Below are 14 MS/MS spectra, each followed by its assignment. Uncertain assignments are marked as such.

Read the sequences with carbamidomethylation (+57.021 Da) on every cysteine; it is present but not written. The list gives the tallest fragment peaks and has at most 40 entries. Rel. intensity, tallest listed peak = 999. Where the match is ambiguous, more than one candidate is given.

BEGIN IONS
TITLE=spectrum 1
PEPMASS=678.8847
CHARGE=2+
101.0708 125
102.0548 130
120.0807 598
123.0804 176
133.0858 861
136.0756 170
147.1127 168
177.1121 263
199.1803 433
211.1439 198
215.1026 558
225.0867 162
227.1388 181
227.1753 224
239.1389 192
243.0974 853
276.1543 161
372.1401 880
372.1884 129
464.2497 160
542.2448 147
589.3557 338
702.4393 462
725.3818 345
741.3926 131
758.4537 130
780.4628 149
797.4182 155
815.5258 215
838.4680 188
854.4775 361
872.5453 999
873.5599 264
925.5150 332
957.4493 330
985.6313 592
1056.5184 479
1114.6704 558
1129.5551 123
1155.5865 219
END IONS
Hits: {"[Acetyl]-AEELGLLSLLEK": 0.80}
Measured neutral mass: 1355.755 Da
Assignments: y8 = 872.5453, b3 = 372.1401, b2 = 243.0974, y9 = 985.6313, a2 = 215.1026, y10 = 1114.6704, y6 = 702.4393, internal LL-CO = 199.1803, y5 = 589.3557, internal LL = 227.1753, y7 = 815.5258, y1 = 147.1127, b2-H2O = 225.0867, y2 = 276.1543, b5 = 542.2448, Imm-E = 102.0548

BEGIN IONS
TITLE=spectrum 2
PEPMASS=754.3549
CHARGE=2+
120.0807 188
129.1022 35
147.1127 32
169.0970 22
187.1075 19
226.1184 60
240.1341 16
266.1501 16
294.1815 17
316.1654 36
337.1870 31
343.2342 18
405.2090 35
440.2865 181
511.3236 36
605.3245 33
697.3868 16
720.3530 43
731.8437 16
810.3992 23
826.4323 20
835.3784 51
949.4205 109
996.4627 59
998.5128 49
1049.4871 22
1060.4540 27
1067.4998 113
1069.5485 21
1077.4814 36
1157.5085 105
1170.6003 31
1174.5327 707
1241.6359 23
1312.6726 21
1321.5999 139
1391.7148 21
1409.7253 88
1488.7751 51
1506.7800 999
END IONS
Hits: {"VSFPQNN[Deamidated]DSLGSNK": 0.98}
PTMs: deamidation on N7
Calculated monoisotopic mass: 1506.6951 Da
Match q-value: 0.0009
Measured neutral mass: 1506.695 Da
Assignments: y11 = 1174.5327, Imm-F = 120.0807, y12 = 1321.5999, y9 = 949.4205, y11-NH3 = 1157.5085, internal PQ = 226.1184, y8 = 835.3784, y7 = 720.3530, b3-H2O = 316.1654, y10 = 1077.4814, y1-H2O = 129.1022, y4 = 405.2090, y6 = 605.3245, y1 = 147.1127, y10-NH3 = 1060.4540, b2-H2O = 169.0970, b2 = 187.1075

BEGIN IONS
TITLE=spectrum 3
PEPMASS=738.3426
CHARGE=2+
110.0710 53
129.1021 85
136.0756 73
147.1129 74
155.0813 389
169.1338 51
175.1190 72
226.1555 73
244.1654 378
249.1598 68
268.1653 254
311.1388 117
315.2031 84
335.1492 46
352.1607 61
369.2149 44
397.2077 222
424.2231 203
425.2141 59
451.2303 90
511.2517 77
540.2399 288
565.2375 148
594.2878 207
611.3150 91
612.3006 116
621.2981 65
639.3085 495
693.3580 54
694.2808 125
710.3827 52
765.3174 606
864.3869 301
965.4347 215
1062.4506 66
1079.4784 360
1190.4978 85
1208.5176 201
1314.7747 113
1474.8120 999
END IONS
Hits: {"[Delta:H(2)C(2)]-AGLENTVAETECR": 0.90}
PTMs: an acetaldehyde adduct on the N-terminus
Calculated monoisotopic mass: 1474.6722 Da
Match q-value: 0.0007
Measured neutral mass: 1474.671 Da
Assignments: y6 = 765.3174, b2 = 155.0813, y9 = 1079.4784, y7 = 864.3869, y9++ = 540.2399, b3 = 268.1653, b4 = 397.2077, y8 = 965.4347, b6-H2O = 594.2878, y10 = 1208.5176, y4 = 565.2375, y5 = 694.2808, b6 = 612.3006, b5 = 511.2517, y1 = 175.1190, y9-NH3 = 1062.4506, b7-H2O = 693.3580, y2 = 335.1492, a4 = 369.2149

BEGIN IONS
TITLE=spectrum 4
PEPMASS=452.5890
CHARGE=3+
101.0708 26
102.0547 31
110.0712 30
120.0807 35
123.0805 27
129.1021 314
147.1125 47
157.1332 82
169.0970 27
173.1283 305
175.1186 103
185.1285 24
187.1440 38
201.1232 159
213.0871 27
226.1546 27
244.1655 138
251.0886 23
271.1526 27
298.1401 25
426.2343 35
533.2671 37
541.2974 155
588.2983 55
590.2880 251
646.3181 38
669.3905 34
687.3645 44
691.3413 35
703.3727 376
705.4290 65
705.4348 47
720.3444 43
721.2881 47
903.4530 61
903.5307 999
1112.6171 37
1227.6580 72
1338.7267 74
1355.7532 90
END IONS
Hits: {"KDGSTVVKPAEPK": 0.75}
Measured neutral mass: 1354.745 Da
Assignments: y1-H2O = 129.1021, y5 = 541.2974, y2 = 244.1655, prec = 1355.7532, y12 = 1227.6580, b6 = 588.2983, y1 = 147.1125, b7 = 687.3645, y4-H2O = 426.2343, y6 = 669.3905, Imm-E = 102.0547, y5++ = 271.1526, y2-H2O = 226.1546

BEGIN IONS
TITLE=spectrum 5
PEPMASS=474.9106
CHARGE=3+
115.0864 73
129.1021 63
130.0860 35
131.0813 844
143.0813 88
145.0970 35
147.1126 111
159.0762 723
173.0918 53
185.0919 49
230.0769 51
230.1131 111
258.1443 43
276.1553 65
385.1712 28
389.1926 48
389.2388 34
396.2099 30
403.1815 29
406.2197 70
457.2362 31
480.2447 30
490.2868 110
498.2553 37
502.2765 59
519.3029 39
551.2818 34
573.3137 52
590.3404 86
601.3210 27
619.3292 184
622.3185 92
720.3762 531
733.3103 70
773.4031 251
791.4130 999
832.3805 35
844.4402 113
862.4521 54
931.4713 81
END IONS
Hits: {"VRSDIMNSLQMK picked at isotope +1": 0.50, "NDVYTKTPVEEK": 0.15}
Measured neutral mass: 1421.710 Da (M+1 peak)
Assignments (first sequence): y6 = 720.3762, y1 = 147.1126, y3 = 406.2197, y1-H2O = 129.1021, y4-NH3 = 502.2765, y3-NH3 = 389.1926, y4 = 519.3029, y1-NH3 = 130.0860

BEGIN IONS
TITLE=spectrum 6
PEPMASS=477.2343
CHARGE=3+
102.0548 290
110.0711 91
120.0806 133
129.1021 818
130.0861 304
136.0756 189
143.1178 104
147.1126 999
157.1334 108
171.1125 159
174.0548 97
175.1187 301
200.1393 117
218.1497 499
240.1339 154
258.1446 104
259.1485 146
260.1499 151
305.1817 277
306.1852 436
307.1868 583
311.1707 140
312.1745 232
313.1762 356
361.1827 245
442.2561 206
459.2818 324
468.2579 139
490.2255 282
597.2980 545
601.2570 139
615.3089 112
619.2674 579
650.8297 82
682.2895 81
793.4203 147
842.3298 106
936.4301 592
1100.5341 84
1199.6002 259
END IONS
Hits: {"ETVRD[Methyl]PVEEGER": 0.80, "ETVR[Methyl]DPVEEGER": 0.05}
Measured neutral mass: 1428.681 Da
Assignments (first sequence): y5 = 619.2674, b5-H2O = 597.2980, y1 = 175.1187, a1 = 102.0548, y4 = 490.2255, y10 = 1199.6002, y3 = 361.1827, b7-H2O = 793.4203, y5-H2O = 601.2570, b4-H2O = 468.2579, b5 = 615.3089, y9 = 1100.5341, y11++ = 650.8297

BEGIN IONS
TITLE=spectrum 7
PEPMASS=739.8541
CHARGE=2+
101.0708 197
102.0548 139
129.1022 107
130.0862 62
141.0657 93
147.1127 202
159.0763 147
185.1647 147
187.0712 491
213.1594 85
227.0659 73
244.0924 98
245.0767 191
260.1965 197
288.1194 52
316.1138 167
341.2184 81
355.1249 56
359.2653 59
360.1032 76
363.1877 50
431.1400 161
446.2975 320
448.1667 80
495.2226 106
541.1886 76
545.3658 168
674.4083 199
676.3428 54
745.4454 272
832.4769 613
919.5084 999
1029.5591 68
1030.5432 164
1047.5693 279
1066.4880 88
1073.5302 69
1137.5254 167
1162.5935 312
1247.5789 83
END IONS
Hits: {"ADEDQSSAEVSVLK picked at isotope +1": 0.99}
PTMs: none
Calculated monoisotopic mass: 1476.6944 Da
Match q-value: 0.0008
Measured neutral mass: 1477.694 Da (M+1 peak)
Assignments: y9 = 919.5084, y8 = 832.4769, b2 = 187.0712, y4 = 446.2975, y11 = 1162.5935, y10 = 1047.5693, y7 = 745.4454, y1 = 147.1127, y6 = 674.4083, Imm-Q = 101.0708, y2 = 260.1965, internal DE = 245.0767, y5 = 545.3658, b3 = 316.1138, y10-NH3 = 1030.5432, b4 = 431.1400, a2 = 159.0763, internal VL-CO = 185.1647, Imm-E = 102.0548, y1-H2O = 129.1022, internal DQ = 244.0924, internal VL = 213.1594, b5-H2O = 541.1886, internal DED = 360.1032, internal DE-H2O = 227.0659, y10-H2O = 1029.5591, y1-NH3 = 130.0862, y3 = 359.2653, a3 = 288.1194

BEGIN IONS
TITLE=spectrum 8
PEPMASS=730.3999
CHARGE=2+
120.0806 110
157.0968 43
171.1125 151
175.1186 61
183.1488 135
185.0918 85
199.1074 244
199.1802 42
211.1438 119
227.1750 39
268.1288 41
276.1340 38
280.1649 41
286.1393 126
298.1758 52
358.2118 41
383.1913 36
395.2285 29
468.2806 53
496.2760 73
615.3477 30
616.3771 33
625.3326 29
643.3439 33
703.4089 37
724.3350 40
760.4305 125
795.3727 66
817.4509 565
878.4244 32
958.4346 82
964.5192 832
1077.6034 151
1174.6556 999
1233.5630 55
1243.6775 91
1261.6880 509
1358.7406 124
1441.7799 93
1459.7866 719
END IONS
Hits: {"TPSPIFGGSTGGLLR": 0.99}
PTMs: none
Calculated monoisotopic mass: 1458.7831 Da
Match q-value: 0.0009
Measured neutral mass: 1458.785 Da
Assignments: y12 = 1174.6556, y10 = 964.5192, prec = 1459.7866, y9 = 817.4509, y13 = 1261.6880, b2 = 199.1074, y11 = 1077.6034, a2 = 171.1125, internal PI-CO = 183.1488, b3 = 286.1393, y8 = 760.4305, y14 = 1358.7406, internal PI = 211.1438, Imm-F = 120.0806, y13-H2O = 1243.6775, internal PS = 185.0918, b5 = 496.2760, y1 = 175.1186, a5 = 468.2806, internal SPI = 298.1758, internal PS-CO = 157.0968, internal LL-CO = 199.1802, b3-H2O = 268.1288, internal SPI-H2O = 280.1649, internal PIF = 358.2118, internal LL = 227.1750, y7 = 703.4089, b4 = 383.1913, b6 = 643.3439, y6 = 616.3771, a6 = 615.3477, b6-H2O = 625.3326, internal PSPI = 395.2285

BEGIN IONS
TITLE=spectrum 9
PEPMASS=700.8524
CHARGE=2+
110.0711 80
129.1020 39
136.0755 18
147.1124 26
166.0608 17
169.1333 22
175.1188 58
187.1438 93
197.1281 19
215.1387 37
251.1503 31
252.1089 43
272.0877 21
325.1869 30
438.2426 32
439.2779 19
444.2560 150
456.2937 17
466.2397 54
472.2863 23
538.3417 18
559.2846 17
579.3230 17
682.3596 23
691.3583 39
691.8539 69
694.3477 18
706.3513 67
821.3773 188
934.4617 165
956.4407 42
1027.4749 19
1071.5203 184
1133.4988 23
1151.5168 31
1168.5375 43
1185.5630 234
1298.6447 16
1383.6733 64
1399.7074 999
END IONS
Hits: {"TINHLDFDAPTR picked at isotope +1": 0.99}
PTMs: none
Calculated monoisotopic mass: 1398.6892 Da
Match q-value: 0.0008
Measured neutral mass: 1399.690 Da (M+1 peak)
Assignments: y10 = 1185.5630, y7 = 821.3773, y9 = 1071.5203, y8 = 934.4617, y4 = 444.2560, a2 = 187.1438, Imm-H = 110.0711, y6 = 706.3513, y1 = 175.1188, b4 = 466.2397, y10-NH3 = 1168.5375, internal NH = 252.1089, b8 = 956.4407, b2 = 215.1387, a4 = 438.2426, internal HL = 251.1503, b9 = 1027.4749, b2-H2O = 197.1281, b6 = 694.3477, y5 = 559.2846, b5 = 579.3230, y11 = 1298.6447

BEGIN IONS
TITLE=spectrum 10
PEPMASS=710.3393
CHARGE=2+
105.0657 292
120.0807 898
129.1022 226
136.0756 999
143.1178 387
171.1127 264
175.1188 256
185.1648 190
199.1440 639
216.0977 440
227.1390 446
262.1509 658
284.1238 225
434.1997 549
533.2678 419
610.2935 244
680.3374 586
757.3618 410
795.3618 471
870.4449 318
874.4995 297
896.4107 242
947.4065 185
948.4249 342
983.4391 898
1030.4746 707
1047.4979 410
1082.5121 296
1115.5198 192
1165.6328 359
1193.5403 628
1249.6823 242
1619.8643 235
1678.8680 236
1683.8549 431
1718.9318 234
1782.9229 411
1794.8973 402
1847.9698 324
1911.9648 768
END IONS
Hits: {"[Delta:H(2)C(2)]-SLYCLFSQYGR": 0.60}
Measured neutral mass: 1418.664 Da
Assignments: Imm-Y = 136.0756, Imm-F = 120.0807, y8 = 1030.4746, a2 = 199.1440, y9 = 1193.5403, b2 = 227.1390, y6 = 757.3618, y7 = 870.4449, y1 = 175.1188, y5 = 610.2935

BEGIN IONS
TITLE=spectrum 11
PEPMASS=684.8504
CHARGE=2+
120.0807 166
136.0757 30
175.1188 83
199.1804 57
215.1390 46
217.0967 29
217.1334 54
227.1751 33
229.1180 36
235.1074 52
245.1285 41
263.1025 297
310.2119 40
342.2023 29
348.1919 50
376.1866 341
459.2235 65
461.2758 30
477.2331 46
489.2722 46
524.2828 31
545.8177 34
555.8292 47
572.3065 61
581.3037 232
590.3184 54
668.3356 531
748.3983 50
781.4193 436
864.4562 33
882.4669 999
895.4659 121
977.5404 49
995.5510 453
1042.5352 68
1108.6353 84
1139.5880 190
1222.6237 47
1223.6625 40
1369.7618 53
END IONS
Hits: {"GATPFFTLNWSK": 0.85}
PTMs: none
Calculated monoisotopic mass: 1367.6874 Da
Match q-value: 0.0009
Measured neutral mass: 1367.686 Da
Assignments: y9 = 1139.5880, Imm-F = 120.0807, y7 = 895.4659, y8 = 1042.5352, y6 = 748.3983, y10-H2O = 1222.6237

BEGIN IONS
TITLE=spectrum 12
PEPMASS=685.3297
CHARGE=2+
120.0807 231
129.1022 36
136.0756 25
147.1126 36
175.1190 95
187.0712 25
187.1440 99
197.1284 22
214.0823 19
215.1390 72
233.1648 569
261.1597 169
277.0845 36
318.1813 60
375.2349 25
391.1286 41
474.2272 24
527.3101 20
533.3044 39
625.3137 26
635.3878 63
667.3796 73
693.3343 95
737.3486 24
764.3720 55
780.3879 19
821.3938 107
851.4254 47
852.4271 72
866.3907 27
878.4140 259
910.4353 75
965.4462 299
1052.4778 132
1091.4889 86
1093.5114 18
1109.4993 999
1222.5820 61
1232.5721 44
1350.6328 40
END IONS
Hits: no reliable match
Measured neutral mass: 1368.645 Da

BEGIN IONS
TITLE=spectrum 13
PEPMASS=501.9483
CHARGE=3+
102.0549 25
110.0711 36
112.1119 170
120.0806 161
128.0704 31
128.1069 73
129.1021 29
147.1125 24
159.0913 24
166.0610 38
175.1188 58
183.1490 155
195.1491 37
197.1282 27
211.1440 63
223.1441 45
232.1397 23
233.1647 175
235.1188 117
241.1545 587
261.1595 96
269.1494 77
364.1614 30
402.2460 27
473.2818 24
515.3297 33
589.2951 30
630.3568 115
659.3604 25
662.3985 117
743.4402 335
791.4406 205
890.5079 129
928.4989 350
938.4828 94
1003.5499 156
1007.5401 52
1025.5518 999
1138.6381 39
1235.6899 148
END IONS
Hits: {"[Delta:H(2)C(2)]-EIPLPHEFILNR": 0.85}
PTMs: an acetaldehyde adduct on the N-terminus
Calculated monoisotopic mass: 1502.8245 Da
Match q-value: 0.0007
Measured neutral mass: 1502.823 Da
Assignments: y8 = 1025.5518, a2 = 241.1545, y7 = 928.4989, y6 = 791.4406, internal FI-CO = 233.1647, Imm-F = 120.0806, internal IP-CO = 183.1490, y10 = 1235.6899, internal PH = 235.1188, y5 = 662.3985, internal FI = 261.1595, b2 = 269.1494, internal IP = 211.1440, y1 = 175.1188, y8-H2O = 1007.5401, y9 = 1138.6381, Imm-H = 110.0711, y4 = 515.3297, a1 = 128.0704, internal PHE = 364.1614, y3 = 402.2460, Imm-E = 102.0549

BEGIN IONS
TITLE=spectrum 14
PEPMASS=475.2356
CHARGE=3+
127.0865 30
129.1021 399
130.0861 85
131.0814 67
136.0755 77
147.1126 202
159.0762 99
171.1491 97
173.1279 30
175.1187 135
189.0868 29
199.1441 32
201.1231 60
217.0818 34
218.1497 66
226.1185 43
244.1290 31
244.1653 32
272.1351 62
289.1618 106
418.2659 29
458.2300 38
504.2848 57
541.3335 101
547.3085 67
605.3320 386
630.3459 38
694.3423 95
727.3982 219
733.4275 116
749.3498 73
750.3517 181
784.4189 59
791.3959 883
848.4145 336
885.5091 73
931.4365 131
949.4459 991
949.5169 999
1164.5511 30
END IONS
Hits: {"SVASQATGSDATQAK picked at isotope +2": 0.60}
Measured neutral mass: 1422.685 Da (M+2 peak)
Assignments: y10 = 949.4459, y1-H2O = 129.1021, y1 = 147.1126, y10-H2O = 931.4365, y1-NH3 = 130.0861, y2 = 218.1497, y2-NH3 = 201.1231, y12 = 1164.5511

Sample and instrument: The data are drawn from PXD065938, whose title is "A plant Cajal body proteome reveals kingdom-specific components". The sample was obtained from Nicotiana benthamiana. Peptides were produced with trypsin as the protease. These are deconvoluted peaks, so an ion of higher charge, the precursor included, can appear at its 1+ m/z.